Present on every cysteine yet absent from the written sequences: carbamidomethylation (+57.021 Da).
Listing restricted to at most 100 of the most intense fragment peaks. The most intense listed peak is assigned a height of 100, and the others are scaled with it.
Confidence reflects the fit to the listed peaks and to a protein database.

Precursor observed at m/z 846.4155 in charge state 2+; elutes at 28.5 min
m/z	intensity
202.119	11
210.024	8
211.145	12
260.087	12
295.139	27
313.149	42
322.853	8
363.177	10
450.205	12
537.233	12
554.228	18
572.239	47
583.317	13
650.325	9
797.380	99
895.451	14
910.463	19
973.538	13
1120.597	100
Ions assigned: 211.145 = internal PL | 260.087 = b3 | 295.139 = internal PSQ-H2O | 313.149 = internal PSQ | 363.177 = internal PQH | 650.325 = internal PQHSSL | 797.380 = y7 | 895.451 = b9 | 910.463 = y8 | 1120.597 = y10
Candidate: SGDPSQPLLPQHSSLE, probability 90%
Precursor error: +0.1 ppm
Matched intensity: 71%
Bond coverage: 4 of 15
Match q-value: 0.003
Measured neutral mass: 1690.816 Da
Termini: one end was not made by the enzyme
Residues whose order the peaks leave open: S1-D3, P4-Q6, P7-L8, P10-E16

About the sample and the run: Experimental condition: organism: Plasmodium falciparum. Cleavage enzyme: trypsin. Fragmentation by HCD.